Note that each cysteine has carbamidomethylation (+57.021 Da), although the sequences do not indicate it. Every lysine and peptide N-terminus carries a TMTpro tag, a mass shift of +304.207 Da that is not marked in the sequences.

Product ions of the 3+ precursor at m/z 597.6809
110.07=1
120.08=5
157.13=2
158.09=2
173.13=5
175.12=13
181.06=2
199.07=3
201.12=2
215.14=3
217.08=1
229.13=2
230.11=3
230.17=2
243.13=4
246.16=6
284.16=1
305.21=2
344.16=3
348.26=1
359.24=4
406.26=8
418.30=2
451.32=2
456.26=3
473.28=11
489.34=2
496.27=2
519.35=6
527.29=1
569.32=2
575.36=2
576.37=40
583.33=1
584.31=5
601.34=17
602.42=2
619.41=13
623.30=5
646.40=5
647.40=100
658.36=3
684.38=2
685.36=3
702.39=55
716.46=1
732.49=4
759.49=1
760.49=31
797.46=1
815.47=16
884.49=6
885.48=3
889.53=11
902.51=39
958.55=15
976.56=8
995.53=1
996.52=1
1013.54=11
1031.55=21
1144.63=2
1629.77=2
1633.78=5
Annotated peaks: 158.09 -> y1-NH3, 173.13 -> internal-SL-CO, 175.12 -> y1, 199.07 -> internal-ES-H2O, 201.12 -> internal-SL, 215.14 -> internal-LT, 217.08 -> internal-ES, 229.13 -> y2-NH3, 230.11 -> internal-TQ, 243.13 -> internal-LE, 246.16 -> y2, 305.21 -> intact tag, 344.16 -> internal-TQN, 359.24 -> y3, 406.26 -> b1, 456.26 -> y4-NH3, 473.28 -> y4, 519.35 -> b2, 576.37 -> b3, 584.31 -> y5-NH3, 601.34 -> y5, 619.41 -> a4, 647.40 -> b4, 684.38 -> y6-H2O, 685.36 -> y6-NH3, 702.39 -> y6, 732.49 -> a5, 760.49 -> b5, 797.46 -> y7-H2O, 815.47 -> y7, 884.49 -> y8-H2O, 885.48 -> y8-NH3, 889.53 -> b6, 902.51 -> y8, 958.55 -> b7-H2O, 976.56 -> b7, 1013.54 -> y9-H2O, 1031.55 -> y9, 1144.63 -> y10
Suggested sequence: TLGALESLTQNLAR
Match probability: 99%
PTMs: only the fixed ones
Chemical formula: C71[13C]7H136N20[15N]2O25
Error: -0.8 ppm
Intensity explained: 90%
Bond coverage: 13 of 13
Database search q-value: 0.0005
Order not fixed by the main ion series: none

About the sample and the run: In terms of species, the sample is from Rattus norvegicus. Experimental condition: material: hippocampus; time: aged (70 weeks old at start); tmt mix: ethanol gavage and water gavage rats; fraction: 13. Protein cleavage by trypsin. Recorded on Q Exactive HF.